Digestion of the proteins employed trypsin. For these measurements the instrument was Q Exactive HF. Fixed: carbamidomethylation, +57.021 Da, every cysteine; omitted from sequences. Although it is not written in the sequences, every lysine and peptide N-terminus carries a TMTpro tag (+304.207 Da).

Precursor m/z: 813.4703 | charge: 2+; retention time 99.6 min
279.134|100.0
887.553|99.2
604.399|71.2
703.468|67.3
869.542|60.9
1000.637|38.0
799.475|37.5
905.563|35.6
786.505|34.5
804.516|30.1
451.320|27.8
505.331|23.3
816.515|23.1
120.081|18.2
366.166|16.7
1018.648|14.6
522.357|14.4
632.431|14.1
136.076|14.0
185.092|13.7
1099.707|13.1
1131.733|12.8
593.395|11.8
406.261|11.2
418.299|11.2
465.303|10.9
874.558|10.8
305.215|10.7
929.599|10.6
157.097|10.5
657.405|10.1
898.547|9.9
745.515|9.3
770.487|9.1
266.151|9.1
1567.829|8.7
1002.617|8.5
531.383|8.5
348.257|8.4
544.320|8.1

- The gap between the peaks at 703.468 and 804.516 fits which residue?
  The match is threonine (T): gap 101.048, residue mass 101.048.

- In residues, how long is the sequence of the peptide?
  Its length is 12 residues.

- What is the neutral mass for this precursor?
  By the relation M = (m/z − 1.00728) × 2, M is 1624.926 Da.

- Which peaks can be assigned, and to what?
  * 279.13 = y(2)
* 366.17 = y(3)
* 406.26 = b(1)
* 505.33 = b(2)
* 604.40 = b(3)
* 703.47 = b(4)
* 804.52 = b(5)
* 905.56 = b(6)
* 1018.65 = b(7)
* 1131.73 = b(8)
* 786.51 = b(5)-H2O
* 887.55 = b(6)-H2O
* 1000.64 = b(7)-H2O
* 157.10 = SP-CO internal
* 185.09 = SP internal
* 136.08 = imm(Y)
* 305.22 = cleaved tag

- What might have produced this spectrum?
  TVVVTTILESPY
Confidence: 0.99

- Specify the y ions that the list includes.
  y2 and y3.